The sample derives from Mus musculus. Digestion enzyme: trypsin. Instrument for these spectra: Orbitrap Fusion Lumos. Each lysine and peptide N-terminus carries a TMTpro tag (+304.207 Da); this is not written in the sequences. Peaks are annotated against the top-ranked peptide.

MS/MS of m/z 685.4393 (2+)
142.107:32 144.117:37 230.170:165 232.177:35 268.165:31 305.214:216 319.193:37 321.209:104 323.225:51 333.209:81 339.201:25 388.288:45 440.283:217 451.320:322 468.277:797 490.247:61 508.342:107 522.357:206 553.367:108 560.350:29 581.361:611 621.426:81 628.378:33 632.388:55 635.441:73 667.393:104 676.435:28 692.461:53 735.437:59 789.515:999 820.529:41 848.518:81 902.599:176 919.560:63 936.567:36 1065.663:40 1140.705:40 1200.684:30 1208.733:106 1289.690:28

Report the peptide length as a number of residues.
7 residues in total.

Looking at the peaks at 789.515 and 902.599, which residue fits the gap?
The two peaks differ by 113.084; this matches leucine or isoleucine (L/I), residue mass 113.084.

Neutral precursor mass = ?
By the relation M = (m/z − 1.00728) × 2, M is 1368.864 Da.

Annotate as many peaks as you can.
y1 at 451.320 | y2 at 522.357 | y3 at 635.441 | y4 at 692.461 | y5 at 789.515 | y6 at 902.599 | b1 at 468.277 | b2 at 581.361 | b4 at 735.437 | b5 at 848.518 | b6 at 919.560 | a1 at 440.283 | a2 at 553.367 | a5 at 820.529 | prec-H2O^2 at 676.435 | internal LPG at 268.165 | internal PGLA at 339.201 | whole tag at 305.214

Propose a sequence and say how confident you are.
  YLPGLAK (high, 99%)